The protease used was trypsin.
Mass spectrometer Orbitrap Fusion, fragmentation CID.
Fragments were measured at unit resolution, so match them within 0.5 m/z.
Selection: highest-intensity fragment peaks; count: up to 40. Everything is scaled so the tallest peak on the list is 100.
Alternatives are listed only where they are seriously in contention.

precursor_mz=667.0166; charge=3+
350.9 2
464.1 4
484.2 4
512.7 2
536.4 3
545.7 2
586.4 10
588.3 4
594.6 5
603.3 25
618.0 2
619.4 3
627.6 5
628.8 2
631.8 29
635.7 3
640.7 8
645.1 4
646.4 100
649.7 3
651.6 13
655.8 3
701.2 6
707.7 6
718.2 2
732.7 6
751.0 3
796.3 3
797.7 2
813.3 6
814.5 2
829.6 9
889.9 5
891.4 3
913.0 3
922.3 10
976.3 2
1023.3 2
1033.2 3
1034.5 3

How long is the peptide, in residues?
A total of 15 residues.

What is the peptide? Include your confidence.
(tmt)-GNLLWYGHQDSPQVR - 99%

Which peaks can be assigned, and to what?
y5 at 586.4, b4 at 627.6, b9^2+ at 649.7, y6 at 701.2, b11^2+ at 751.0, y7 at 829.6, b14^2+ at 913.0

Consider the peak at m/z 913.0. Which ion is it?
The peak at m/z 913.0 is assigned to b14^2+, which represents the first 14 residues (GNLLWYGHQDSPQV), charge 2+.